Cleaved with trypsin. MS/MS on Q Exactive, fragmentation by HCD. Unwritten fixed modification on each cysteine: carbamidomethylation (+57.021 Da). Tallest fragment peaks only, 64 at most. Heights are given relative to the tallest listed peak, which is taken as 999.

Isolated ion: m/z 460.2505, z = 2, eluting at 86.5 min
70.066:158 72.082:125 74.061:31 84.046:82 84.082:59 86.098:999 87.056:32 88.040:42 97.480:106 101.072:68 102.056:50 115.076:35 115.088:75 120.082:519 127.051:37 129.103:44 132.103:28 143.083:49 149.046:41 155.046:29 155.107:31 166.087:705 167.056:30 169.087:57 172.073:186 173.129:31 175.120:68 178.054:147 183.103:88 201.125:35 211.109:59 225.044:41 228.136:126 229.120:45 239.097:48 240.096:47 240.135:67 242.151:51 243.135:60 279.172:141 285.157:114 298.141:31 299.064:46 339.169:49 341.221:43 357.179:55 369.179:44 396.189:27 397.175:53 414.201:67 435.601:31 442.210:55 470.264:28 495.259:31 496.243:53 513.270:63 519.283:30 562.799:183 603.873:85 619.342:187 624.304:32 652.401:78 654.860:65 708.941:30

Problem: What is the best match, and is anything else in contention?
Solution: {"GNLEVQLF": "99%"}

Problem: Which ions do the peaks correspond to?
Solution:
imm(V) 72.08
imm(E-H2O) 84.05
imm(L/I) 86.10
imm(N) 87.06
imm(Q) 101.07
imm(E) 102.06
imm(F) 120.08
b2-NH3 155.05
y1 166.09
b2 172.07
internal EV-CO 201.13
internal EV-H2O 211.11
internal NL 228.14
internal EV 229.12
internal QL 242.15
internal LE 243.14
y2 279.17
b3 285.16
internal NLE-H2O 339.17
internal VQL 341.22
internal NLE 357.18
b4-H2O 396.19
b4-NH3 397.18
b4 414.20
internal LEVQ 470.26
b5-H2O 495.26
b5-NH3 496.24
b5 513.27
b6-NH3 624.30

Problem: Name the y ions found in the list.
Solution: y1 and y2.

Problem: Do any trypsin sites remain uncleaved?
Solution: Missed cleavages: none.